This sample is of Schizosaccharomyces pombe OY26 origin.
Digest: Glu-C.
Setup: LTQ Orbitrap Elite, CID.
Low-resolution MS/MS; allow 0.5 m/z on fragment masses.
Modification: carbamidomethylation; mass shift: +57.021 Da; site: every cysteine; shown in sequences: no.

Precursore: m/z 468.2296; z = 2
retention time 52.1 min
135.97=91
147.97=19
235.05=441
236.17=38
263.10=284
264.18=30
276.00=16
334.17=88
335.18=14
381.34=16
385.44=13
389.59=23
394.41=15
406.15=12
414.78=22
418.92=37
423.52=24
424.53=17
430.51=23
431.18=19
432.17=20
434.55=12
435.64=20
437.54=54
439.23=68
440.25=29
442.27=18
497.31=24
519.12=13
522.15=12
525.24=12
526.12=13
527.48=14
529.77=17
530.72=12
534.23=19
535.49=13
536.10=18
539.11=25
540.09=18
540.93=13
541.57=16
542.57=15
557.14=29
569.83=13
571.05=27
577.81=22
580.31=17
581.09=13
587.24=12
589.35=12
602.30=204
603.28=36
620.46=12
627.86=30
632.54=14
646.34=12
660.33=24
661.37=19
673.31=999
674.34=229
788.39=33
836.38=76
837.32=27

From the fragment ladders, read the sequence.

The 2+ precursor ion, m/z 468.2296, has neutral mass 934.445 Da.

With water plus a proton (19.018) as the starting point, the y ladder from the C-terminus reads:
y ion 439.23: +420.21 = an unresolved gap
y ion 602.30: +163.07 = Y
y ion 673.31: +71.01 = A
y ion 836.38: +163.07 = Y
What remains between the final y ion and the whole peptide (MH+)? 99.07 = V

Beginning at a proton (1.007), read the b ions from the N-terminus:
b2 263.10: +262.09 = possibly D + F, or D + M(+15.99), or M + M, or V + Y (order not shown)
b3 334.17: +71.07 = A
b4 497.31: +163.14 = Y
b5 660.33: +163.02 = Y
b6 788.39: +128.06 = K/Q
Subtracting water and the last b ion from MH+: 129.05 = E

The peptide in the match is VYAYYKE, at 934.444 Da by calculation. Note that the steps do not separate K from Q.

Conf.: 99%
Peak labels:
- imm Y, 135.97
- a2, 235.05
- b2, 263.10
- b3, 334.17
- y6^2, 418.92
- y3, 439.23
- b4, 497.31
- y4, 602.30
- y4 isotope, 603.28
- b5, 660.33
- y5, 673.31
- y5 isotope, 674.34
- b6, 788.39
- y6, 836.38
- y6 isotope, 837.32